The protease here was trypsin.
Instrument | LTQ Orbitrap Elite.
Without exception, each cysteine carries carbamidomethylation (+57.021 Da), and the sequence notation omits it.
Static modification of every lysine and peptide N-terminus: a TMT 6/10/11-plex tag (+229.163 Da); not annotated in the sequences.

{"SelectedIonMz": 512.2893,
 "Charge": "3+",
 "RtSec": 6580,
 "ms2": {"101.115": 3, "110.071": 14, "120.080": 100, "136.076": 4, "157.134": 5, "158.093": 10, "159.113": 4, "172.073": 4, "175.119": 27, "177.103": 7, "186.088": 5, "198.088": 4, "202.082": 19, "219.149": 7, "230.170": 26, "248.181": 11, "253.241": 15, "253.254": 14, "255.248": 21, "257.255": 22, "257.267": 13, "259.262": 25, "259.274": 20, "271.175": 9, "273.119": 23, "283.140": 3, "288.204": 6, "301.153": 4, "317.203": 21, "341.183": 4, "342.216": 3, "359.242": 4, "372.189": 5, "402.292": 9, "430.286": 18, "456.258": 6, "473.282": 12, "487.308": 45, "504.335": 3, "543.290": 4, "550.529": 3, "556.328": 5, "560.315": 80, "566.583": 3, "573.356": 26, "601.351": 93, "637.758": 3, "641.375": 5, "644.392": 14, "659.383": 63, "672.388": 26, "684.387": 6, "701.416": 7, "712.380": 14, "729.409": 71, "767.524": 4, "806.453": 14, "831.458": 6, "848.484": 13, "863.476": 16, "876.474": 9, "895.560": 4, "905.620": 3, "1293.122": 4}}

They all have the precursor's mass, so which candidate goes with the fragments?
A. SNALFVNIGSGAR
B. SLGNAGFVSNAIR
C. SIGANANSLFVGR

Result: B, SLGNAGFVSNAIR.

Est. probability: 0.99
Fragment ions: 175.12 (y1), 288.20 (y2), 359.24 (y3), 473.28 (y4), 560.32 (y5), 659.38 (y6), 806.45 (y7), 863.48 (y8), 317.20 (b1), 430.29 (b2), 487.31 (b3), 601.35 (b4), 672.39 (b5), 729.41 (b6), 876.47 (b7), 158.09 (y1-NH3), 271.18 (y2-NH3), 342.22 (y3-NH3), 456.26 (y4-NH3), 543.29 (y5-NH3), 641.38 (y6-H2O), 712.38 (b6-NH3), 402.29 (a2), 573.36 (a4), 644.39 (a5), 701.42 (a6), 848.48 (a7), 172.07 (int GN), 186.09 (int NA), 202.08 (int SN), 273.12 (int SNA), 283.14 (int VSN-H2O), 301.15 (int VSN), 372.19 (int VSNA), 120.08 (Imm-F), 230.17 (tag ion)